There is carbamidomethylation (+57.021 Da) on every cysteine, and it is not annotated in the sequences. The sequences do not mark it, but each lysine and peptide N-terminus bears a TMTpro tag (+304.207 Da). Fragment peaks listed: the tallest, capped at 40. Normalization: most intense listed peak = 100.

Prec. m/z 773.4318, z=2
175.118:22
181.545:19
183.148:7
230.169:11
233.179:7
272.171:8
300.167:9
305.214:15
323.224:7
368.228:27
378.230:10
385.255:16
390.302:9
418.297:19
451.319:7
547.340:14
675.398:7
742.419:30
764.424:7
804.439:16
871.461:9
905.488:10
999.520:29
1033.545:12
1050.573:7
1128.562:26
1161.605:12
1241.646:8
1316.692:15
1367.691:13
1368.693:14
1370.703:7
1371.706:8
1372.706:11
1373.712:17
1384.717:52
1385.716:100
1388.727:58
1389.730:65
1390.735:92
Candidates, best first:
#1 LEQETQQPLR	99%
PTMs: only the fixed ones
Precursor error: +0.5 ppm
Share of listed intensity explained: 34%
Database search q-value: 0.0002
Taxon: Mus musculus
Measured neutral mass: 1544.849 Da
Assigned peaks: {"175.118": "y1", "385.255": "y3", "742.419": "y6", "871.461": "y7", "999.520": "y8", "1128.562": "y9", "418.297": "b1", "547.340": "b2", "675.398": "b3", "804.439": "b4", "905.488": "b5", "1033.545": "b6", "1161.605": "b7", "368.228": "y3-NH3", "390.302": "a1", "764.424": "p-H2O(2+)", "305.214": "tag ion"}

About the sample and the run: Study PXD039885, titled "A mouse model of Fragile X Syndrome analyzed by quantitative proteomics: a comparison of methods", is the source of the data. Sample from Mus musculus. The sample: material: cerebellum; tmt mix: wild type and Fmr1 knockout. Digest: trypsin. How were the spectra acquired? On Orbitrap Eclipse, using HCD.